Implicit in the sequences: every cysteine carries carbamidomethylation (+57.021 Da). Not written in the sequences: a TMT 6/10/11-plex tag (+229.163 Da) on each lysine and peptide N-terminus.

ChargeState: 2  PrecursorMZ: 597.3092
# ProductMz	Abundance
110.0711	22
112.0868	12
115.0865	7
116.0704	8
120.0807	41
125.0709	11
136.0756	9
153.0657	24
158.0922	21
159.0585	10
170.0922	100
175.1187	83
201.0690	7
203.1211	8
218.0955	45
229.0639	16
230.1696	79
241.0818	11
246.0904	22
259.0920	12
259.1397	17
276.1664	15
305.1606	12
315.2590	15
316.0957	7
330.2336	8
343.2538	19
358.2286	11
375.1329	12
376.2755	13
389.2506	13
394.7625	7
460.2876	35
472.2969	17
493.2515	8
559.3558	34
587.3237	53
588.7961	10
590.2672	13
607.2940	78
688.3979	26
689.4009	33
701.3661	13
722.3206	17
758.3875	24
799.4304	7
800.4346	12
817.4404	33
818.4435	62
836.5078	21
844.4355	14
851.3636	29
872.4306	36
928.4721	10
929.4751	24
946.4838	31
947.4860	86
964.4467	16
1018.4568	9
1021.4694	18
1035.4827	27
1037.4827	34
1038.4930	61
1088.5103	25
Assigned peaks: immonium R-NH3 (112.0868) | immonium F (120.0807) | y1-NH3 (158.0922) | y1 (175.1187) | cleaved tag (230.1696) | y2-NH3 (305.1606) | a1 (315.2590) | b1 (343.2538) | b2 (472.2969) | y4 (493.2515) | b3 (587.3237) | prec-NH3++ (588.7961) | y5-NH3 (590.2672) | y5 (607.2940) | b4 (701.3661) | y6 (722.3206) | b5 (758.3875) | a6 (844.4355) | y7 (851.3636) | b6 (872.4306)
Sequence: IEDNGNFR
Assignment confidence: 99%
Other possibilities: none
Chemical formula: C48[13C]4H81N14[15N]O17 | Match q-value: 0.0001 | Measured neutral mass: 1192.604 Da | Order not fixed by the main ion series: none

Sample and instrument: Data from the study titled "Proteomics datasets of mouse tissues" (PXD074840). Sample from Mus musculus. The sample: strain: C57BL/6N; sex: male and female mixed in TMT set. Proteins were cut into peptides with trypsin. Note that the data were acquired on Orbitrap Exploris 240 with HCD fragmentation.